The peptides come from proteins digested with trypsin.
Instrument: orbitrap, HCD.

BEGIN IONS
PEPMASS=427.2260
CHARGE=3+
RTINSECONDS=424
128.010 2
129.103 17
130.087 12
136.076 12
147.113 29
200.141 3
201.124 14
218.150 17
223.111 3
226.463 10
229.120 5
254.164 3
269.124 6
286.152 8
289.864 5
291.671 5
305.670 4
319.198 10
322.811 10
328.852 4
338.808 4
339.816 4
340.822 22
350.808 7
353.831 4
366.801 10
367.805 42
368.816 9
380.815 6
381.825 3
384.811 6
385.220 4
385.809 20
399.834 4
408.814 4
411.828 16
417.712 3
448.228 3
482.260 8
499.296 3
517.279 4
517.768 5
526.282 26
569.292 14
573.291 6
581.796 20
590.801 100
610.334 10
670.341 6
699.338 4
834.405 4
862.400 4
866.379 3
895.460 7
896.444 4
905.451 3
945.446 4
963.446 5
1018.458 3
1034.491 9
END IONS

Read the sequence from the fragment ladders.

Neutral mass 1278.656 Da (precursor m/z 427.2260, 3+).

Beginning at water plus a proton (19.018), read the y ions from the C-terminus:
y1 147.113: +128.095 = K
y2 218.150: +71.037 = A
y3 319.198: +101.048 = T
y4 482.260: +163.062 = Y
y5 569.292: +87.032 = S
y6 670.341: +101.049 = T
y8 895.460: +225.119 = a gap that may be P + Q (this step gives no order)
Remainder from the last y ion to MH+: 384.20 = a gap of unknown composition

The b series is read from the N-terminus and starts from a proton (1.007):
b2 229.120: +228.113 = a gap that may be D + L/I, or E + V, or M + P (this step gives no order)
b3 385.220: +156.100 = R
b5 610.334: +225.114 = a gap that may be P + Q (this step gives no order)

So far the sequence reads {228.113}R{225.114}TSYTAK, with masses in place of the unread parts.

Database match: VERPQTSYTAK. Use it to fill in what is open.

VE weighs 228.111, for the gap of 228.113.
PQ weighs 225.111, for the gap of 225.114.
Peptide mass: 1278.657 Da (calculated).

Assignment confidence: high
Fragment assignments:
590.801	y10^2
147.113	y1
526.282	y9^2
581.796	y10-H2O^2
218.150	y2
129.103	y1-H2O
569.292	y5
201.124	a2
130.087	y1-NH3
136.076	imm. Y
319.198	y3
610.334	b5
482.260	y4
286.152	internal ER
895.460	y8
670.341	y6
517.768	y9-NH3^2
229.120	b2
517.279	y9-H2O^2
385.220	b3
305.670	b5^2
200.141	y2-H2O
448.228	y8^2